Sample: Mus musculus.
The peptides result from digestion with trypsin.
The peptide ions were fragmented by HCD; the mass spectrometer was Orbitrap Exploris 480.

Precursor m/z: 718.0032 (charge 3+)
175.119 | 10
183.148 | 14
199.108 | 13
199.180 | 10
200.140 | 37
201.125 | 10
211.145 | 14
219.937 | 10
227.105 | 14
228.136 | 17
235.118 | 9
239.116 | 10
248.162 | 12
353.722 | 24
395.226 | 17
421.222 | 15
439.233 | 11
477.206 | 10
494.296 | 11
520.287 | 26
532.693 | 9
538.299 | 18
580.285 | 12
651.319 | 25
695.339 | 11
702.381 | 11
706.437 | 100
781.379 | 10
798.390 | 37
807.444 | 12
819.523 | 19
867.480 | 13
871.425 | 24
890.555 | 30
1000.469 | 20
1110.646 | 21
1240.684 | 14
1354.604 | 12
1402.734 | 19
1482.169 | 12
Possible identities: {"NLSQHAFPEQEDFDVFTK": "99%"}
Modified residues: none
Error: -1.5 ppm
Share of listed intensity explained: 31%
Backbone bonds with an ion: 9 of 17
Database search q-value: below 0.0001
Species: Mus musculus
Residues the ladder does not order: N1-L2, S3-H5, P8-Q10, D12-D14, T17-K18
Labelled peaks:
175.119 | 10 = unassigned
183.148 | 14 = unassigned
199.108 | 13 = unassigned
199.180 | 10 = unassigned
200.140 | 37 = a2
201.125 | 10 = unassigned
211.145 | 14 = unassigned
219.937 | 10 = unassigned
227.105 | 14 = unassigned
228.136 | 17 = b2
235.118 | 9 = unassigned
239.116 | 10 = unassigned
248.162 | 12 = y2
353.722 | 24 = unassigned
395.226 | 17 = y3
421.222 | 15 = unassigned
439.233 | 11 = unassigned
477.206 | 10 = unassigned
494.296 | 11 = y4
520.287 | 26 = unassigned
532.693 | 9 = unassigned
538.299 | 18 = unassigned
580.285 | 12 = b5
651.319 | 25 = b6
695.339 | 11 = unassigned
702.381 | 11 = unassigned
706.437 | 100 = unassigned
781.379 | 10 = unassigned
798.390 | 37 = b7
807.444 | 12 = unassigned
819.523 | 19 = unassigned
867.480 | 13 = unassigned
871.425 | 24 = y7
890.555 | 30 = unassigned
1000.469 | 20 = y8
1110.646 | 21 = unassigned
1240.684 | 14 = unassigned
1354.604 | 12 = y11
1402.734 | 19 = unassigned
1482.169 | 12 = unassigned